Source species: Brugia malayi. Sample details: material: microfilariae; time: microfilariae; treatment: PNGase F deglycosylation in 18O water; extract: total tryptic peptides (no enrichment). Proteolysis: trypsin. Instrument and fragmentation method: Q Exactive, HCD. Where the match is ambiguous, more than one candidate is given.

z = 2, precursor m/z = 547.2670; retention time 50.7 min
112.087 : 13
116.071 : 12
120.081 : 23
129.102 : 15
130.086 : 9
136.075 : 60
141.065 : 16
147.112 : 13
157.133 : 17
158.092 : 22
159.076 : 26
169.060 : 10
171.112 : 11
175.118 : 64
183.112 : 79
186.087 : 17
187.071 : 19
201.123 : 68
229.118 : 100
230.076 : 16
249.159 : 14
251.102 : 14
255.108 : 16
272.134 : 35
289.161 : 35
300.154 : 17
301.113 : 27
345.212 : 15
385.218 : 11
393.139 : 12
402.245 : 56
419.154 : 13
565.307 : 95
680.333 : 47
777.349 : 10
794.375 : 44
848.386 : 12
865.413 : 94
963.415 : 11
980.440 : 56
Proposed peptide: LDANDYLNR
Estimated confidence: firm, 99%
Modified residues: none; Bonds covered: 8 of 8; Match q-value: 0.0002; Taxon: Brugia malayi; Residues the ladder does not order: none
Peak labels:
immonium R-NH3	112.087
immonium Y	136.075
y1-NH3	158.092
DA-CO internal	159.076
y1	175.118
AN internal	186.087
DA internal	187.071
a2	201.123
b2	229.118
ND internal	230.076
y2-NH3	272.134
y2	289.161
b3	300.154
DAN internal	301.113
y3-NH3	385.218
NDY internal	393.139
y3	402.245
y4	565.307
y5	680.333
y6-NH3	777.349
y6	794.375
y7-NH3	848.386
y7	865.413
y8-NH3	963.415
y8	980.440